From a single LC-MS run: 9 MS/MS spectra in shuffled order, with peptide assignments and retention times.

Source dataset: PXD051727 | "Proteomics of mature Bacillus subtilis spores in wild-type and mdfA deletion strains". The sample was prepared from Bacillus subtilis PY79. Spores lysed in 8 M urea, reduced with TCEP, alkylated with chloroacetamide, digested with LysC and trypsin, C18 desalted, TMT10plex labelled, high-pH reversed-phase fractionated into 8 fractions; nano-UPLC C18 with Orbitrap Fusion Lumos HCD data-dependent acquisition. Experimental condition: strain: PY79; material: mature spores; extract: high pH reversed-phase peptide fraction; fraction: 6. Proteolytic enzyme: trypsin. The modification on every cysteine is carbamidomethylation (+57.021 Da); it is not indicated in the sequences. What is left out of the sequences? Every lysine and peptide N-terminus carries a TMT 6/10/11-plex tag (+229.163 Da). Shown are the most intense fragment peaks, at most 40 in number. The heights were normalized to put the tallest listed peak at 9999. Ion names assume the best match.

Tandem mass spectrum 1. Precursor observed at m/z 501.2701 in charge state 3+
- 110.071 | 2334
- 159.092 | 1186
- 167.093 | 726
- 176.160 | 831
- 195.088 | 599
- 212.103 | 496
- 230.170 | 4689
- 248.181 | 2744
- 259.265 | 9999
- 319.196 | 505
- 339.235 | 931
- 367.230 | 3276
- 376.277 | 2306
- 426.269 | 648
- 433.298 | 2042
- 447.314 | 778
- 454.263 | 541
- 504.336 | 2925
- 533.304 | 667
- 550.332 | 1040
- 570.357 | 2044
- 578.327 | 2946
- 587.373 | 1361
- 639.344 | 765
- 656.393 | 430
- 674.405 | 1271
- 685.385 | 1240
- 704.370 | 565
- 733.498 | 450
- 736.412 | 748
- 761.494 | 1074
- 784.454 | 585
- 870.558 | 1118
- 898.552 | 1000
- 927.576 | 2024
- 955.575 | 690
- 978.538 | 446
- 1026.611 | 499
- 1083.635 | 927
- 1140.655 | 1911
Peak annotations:
m/z 376.28: y1 +K
m/z 447.31: y2 +A
m/z 504.34: y3 +G
m/z 367.23: b1 +H
m/z 578.33: b3 +PN
m/z 587.37: y4-CH4SO
m/z 674.41: y5-CH4SO
m/z 339.24: a1
m/z 550.33: a3
m/z 110.07: imm(H)
m/z 159.09: imm(W)
m/z 230.17: whole tag
Match: HPNWSM[Oxidation]GAK
Posterior probability: 99%
tR = 28.9 min

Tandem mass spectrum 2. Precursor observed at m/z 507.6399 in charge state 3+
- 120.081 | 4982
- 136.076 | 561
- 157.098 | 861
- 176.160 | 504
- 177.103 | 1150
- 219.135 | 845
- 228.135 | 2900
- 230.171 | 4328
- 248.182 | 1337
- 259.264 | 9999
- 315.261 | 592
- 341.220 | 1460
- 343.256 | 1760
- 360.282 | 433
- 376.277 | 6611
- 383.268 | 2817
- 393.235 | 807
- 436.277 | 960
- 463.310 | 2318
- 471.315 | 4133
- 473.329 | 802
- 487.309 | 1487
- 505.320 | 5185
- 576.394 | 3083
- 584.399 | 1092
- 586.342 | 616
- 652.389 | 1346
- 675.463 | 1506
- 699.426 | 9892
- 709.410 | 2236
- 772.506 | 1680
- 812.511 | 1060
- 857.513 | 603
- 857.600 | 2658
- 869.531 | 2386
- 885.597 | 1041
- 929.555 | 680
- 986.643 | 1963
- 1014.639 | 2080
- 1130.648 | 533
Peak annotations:
m/z 376.28: y1 +K
m/z 505.32: y2 +E
m/z 652.39: y3 +F
m/z 709.41: y4 +G
m/z 343.26: b1 +L
m/z 471.32: b2 +Q
m/z 584.40: b3 +L
m/z 699.43: b4 +D
m/z 812.51: b5 +L
m/z 869.53: b6 +G
m/z 487.31: y2-H2O
m/z 315.26: a1
m/z 120.08: imm(F)
m/z 230.17: whole tag
Match: LQLDLGFEK
Posterior probability: 99%
tR = 82.8 min

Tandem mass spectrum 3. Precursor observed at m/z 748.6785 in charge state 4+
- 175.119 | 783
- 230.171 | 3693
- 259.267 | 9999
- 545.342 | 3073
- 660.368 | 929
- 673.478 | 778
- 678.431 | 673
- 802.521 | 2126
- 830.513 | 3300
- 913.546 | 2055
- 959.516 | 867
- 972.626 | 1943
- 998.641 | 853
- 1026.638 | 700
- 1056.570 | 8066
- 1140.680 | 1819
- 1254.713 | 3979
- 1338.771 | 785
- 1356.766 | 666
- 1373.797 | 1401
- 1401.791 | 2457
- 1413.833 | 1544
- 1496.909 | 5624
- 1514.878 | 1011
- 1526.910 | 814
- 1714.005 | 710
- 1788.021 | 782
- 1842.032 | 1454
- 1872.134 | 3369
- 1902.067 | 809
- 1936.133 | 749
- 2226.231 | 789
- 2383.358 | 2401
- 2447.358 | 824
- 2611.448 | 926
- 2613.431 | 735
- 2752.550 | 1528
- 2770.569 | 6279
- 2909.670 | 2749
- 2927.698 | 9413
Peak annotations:
m/z 175.12: y1 +R
m/z 545.34: y5
m/z 660.37: y6 +D
m/z 959.52: y9 +GLE
m/z 1056.57: y10 +P
m/z 1413.83: y11 +K
m/z 1526.91: y12 +I
m/z 1788.02: y14 +NF
m/z 1902.07: y15 +N
m/z 830.51: b3 +KNE
m/z 1936.13: b10
m/z 2447.36: b15
m/z 913.55: b4-CH4SO
m/z 1026.64: b5-CH4SO
m/z 1140.68: b6-CH4SO
m/z 1254.71: b7-CH4SO
m/z 1401.79: b8-CH4SO
m/z 1514.88: b9-CH4SO
m/z 1872.13: b10-CH4SO
m/z 2383.36: b15-CH4SO
m/z 1356.77: b18-H2O++
m/z 673.48: a2
m/z 802.52: a3
m/z 230.17: whole tag
Match: KNEM[Oxidation]INNFIKPGLEDLAVSR
Posterior probability: 99%
tR = 72.7 min

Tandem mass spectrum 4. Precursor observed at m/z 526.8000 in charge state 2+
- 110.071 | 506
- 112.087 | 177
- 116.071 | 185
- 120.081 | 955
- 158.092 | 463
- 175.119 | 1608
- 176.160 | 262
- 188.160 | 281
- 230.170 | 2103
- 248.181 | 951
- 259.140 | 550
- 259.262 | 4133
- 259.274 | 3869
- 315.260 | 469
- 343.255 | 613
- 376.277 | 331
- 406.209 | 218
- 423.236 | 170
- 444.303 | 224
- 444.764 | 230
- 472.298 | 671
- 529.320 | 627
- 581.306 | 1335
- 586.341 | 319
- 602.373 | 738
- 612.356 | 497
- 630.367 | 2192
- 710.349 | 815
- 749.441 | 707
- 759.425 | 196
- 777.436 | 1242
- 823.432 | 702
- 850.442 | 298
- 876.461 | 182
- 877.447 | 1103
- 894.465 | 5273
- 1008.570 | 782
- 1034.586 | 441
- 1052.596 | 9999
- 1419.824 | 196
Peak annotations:
m/z 175.12: y1 +R
m/z 423.24: y3 +FT
m/z 581.31: y5 +GT
m/z 710.35: y6 +E
m/z 343.26: b1 +L
m/z 472.30: b2 +E
m/z 529.32: b3 +G
m/z 630.37: b4 +T
m/z 777.44: b5 +F
m/z 158.09: y1-NH3
m/z 259.14: y2-NH3
m/z 406.21: y3-NH3
m/z 612.36: b4-H2O
m/z 759.43: b5-H2O
m/z 315.26: a1
m/z 444.30: a2
m/z 602.37: a4
m/z 749.44: a5
m/z 1052.60: precursor
m/z 112.09: imm(R-NH3)
m/z 120.08: imm(F)
m/z 230.17: whole tag
Match: LEGTFTR
Posterior probability: 99%
tR = 40.6 min

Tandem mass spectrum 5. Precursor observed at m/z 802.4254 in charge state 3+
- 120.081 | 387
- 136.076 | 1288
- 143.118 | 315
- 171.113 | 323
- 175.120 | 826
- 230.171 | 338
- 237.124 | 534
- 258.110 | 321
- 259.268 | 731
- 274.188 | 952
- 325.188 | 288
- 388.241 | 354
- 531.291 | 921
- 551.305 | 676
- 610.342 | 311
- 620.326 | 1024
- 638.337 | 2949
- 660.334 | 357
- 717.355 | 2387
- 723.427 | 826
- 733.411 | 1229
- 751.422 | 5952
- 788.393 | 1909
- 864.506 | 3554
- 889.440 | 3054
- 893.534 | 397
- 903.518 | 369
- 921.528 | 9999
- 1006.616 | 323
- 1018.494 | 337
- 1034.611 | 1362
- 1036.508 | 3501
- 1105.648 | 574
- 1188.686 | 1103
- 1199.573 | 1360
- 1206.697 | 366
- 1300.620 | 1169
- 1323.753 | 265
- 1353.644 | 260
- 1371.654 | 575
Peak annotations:
m/z 175.12: y1 +R
m/z 274.19: y2 +V
m/z 531.29: y4 +QE
m/z 660.33: y5 +E
m/z 717.36: y6 +G
m/z 788.39: y7 +A
m/z 889.44: y8 +T
m/z 1036.51: y9 +F
m/z 1199.57: y10 +Y
m/z 1300.62: y11 +T
m/z 1371.65: y12 +A
m/z 388.24: b2 +AS
m/z 551.31: b3 +Y
m/z 638.34: b4 +S
m/z 751.42: b5 +L
m/z 864.51: b6 +L
m/z 921.53: b7 +G
m/z 1034.61: b8 +L
m/z 1105.65: b9 +A
m/z 1206.70: b10 +T
m/z 1018.49: y9-H2O
m/z 1353.64: y12-H2O
m/z 620.33: b4-H2O
m/z 733.41: b5-H2O
m/z 903.52: b7-H2O
m/z 1188.69: b10-H2O
m/z 610.34: a4
m/z 723.43: a5
m/z 893.53: a7
m/z 1006.62: a8
m/z 143.12: internal-LG-CO
m/z 171.11: internal-LG
m/z 258.11: internal-EQ
m/z 120.08: imm(F)
m/z 136.08: imm(Y)
m/z 230.17: whole tag
Match: ASYSLLGLATYFTAGEQEVR
Posterior probability: 99%
tR = 111.6 min

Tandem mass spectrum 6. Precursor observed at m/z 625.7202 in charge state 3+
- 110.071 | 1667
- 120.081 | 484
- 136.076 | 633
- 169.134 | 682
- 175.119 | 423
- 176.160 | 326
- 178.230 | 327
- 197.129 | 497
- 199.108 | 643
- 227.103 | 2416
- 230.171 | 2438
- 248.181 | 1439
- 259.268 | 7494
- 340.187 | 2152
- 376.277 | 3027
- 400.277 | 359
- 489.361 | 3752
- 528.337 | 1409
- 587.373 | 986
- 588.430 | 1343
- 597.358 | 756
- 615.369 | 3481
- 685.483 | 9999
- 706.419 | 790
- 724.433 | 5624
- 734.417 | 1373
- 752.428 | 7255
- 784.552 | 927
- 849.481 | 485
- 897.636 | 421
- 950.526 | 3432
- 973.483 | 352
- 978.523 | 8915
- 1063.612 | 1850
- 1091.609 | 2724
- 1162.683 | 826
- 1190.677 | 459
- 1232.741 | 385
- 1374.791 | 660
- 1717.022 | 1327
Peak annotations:
m/z 376.28: y1 +K
m/z 489.36: y2 +L
m/z 588.43: y3 +V
m/z 685.48: y4 +P
m/z 784.55: y5 +V
m/z 897.64: y6 +L
m/z 400.28: b2 +LG
m/z 528.34: b3 +Q
m/z 615.37: b4 +S
m/z 752.43: b5 +H
m/z 849.48: b6 +P
m/z 978.52: b7 +E
m/z 1091.61: b8 +L
m/z 1190.68: b9 +V
m/z 597.36: b4-H2O
m/z 734.42: b5-H2O
m/z 587.37: a4
m/z 724.43: a5
m/z 950.53: a7
m/z 1063.61: a8
m/z 1162.68: a9
m/z 169.13: internal-VP-CO
m/z 197.13: internal-VP
m/z 199.11: internal-PE-CO
m/z 227.10: internal-PE
m/z 340.19: internal-PEL
m/z 110.07: imm(H)
m/z 230.17: whole tag
Match: LGQSHPELVPVLK
Posterior probability: 99%
tR = 66.1 min

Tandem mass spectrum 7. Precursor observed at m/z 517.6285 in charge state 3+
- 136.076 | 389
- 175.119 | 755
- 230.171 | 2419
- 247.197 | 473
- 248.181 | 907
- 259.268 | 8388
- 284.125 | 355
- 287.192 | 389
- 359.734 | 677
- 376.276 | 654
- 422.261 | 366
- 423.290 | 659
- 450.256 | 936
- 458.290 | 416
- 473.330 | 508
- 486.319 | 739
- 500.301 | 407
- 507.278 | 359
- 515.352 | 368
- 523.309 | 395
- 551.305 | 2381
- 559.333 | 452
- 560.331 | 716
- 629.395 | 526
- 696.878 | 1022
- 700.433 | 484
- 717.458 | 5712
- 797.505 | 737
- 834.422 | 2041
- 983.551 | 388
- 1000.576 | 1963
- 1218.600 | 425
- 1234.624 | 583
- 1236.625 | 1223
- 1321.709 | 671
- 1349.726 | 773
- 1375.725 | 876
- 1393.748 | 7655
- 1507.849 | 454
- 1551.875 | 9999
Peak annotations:
m/z 175.12: y1 +R
m/z 717.46: y4 +ANK
m/z 1000.58: y7 +PAD
m/z 287.19: b1 +G
m/z 450.26: b2 +Y
m/z 551.31: b3 +T
m/z 834.42: b6 +PAD
m/z 515.35: y2-NH3
m/z 629.40: y3-NH3
m/z 700.43: y4-NH3
m/z 983.55: y7-NH3
m/z 422.26: a2
m/z 523.31: a3
m/z 284.13: internal-PAD
m/z 136.08: imm(Y)
m/z 230.17: whole tag
Match: GYTPADANKR
Posterior probability: 99%
tR = 23.8 min

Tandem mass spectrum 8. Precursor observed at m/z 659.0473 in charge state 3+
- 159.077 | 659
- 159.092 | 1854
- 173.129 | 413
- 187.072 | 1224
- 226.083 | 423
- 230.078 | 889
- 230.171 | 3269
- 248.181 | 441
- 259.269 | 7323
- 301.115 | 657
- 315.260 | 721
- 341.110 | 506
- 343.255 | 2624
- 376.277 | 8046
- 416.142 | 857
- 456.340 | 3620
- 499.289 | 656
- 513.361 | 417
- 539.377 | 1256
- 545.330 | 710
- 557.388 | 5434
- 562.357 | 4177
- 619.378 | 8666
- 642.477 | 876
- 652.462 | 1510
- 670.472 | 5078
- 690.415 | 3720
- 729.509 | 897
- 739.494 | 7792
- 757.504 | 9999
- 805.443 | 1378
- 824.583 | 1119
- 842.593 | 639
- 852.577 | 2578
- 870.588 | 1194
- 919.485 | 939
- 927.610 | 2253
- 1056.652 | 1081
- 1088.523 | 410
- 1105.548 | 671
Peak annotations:
m/z 376.28: y1 +K
m/z 562.36: y2 +W
m/z 619.38: y3 +G
m/z 690.42: y4 +A
m/z 805.44: y5 +D
m/z 919.49: y6 +N
m/z 1105.55: y8 +GE
m/z 343.26: b1 +L
m/z 456.34: b2 +I
m/z 557.39: b3 +T
m/z 670.47: b4 +L
m/z 757.50: b5 +S
m/z 870.59: b6 +I
m/z 927.61: b7 +G
m/z 1056.65: b8 +E
m/z 545.33: y2-NH3
m/z 1088.52: y8-NH3
m/z 539.38: b3-H2O
m/z 652.46: b4-H2O
m/z 739.49: b5-H2O
m/z 852.58: b6-H2O
m/z 315.26: a1
m/z 642.48: a4
m/z 729.51: a5
m/z 842.59: a6
m/z 159.08: internal-GE-CO
m/z 187.07: internal-GE
m/z 230.08: internal-ND
m/z 301.12: internal-GEN
m/z 416.14: internal-GEND
m/z 159.09: imm(W)
m/z 230.17: whole tag
Match: LITLSIGENDAGWK
Posterior probability: 99%
tR = 89.3 min

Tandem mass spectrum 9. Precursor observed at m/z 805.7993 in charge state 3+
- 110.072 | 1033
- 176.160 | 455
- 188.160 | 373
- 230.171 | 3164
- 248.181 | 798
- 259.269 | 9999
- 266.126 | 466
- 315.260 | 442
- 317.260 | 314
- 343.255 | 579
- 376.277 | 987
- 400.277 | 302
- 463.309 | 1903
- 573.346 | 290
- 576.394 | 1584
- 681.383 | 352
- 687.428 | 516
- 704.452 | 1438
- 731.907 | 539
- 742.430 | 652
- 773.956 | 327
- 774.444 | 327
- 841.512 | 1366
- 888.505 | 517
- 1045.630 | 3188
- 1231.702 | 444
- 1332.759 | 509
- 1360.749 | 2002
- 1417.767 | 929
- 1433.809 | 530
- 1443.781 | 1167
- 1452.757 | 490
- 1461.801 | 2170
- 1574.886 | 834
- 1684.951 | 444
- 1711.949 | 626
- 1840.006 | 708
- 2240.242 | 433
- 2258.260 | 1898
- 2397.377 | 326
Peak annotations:
m/z 376.28: y1 +K
m/z 463.31: y2 +S
m/z 576.39: y3 +I
m/z 704.45: y4 +Q
m/z 841.51: y5 +H
m/z 343.26: b1 +L
m/z 573.35: b3 +TE
m/z 1045.63: b5 +KD
m/z 1231.70: b6 +W
m/z 1360.75: b7 +E
m/z 1461.80: b8 +T
m/z 1574.89: b9 +I
m/z 1711.95: b10 +H
m/z 1840.01: b11 +Q
m/z 687.43: y4-NH3
m/z 1443.78: b8-H2O
m/z 315.26: a1
m/z 1332.76: a7
m/z 1433.81: a8
m/z 266.13: internal-HQ
m/z 110.07: imm(H)
m/z 230.17: whole tag
Match: LTEKDWETIHQISK
Posterior probability: 99%
tR = 62.7 min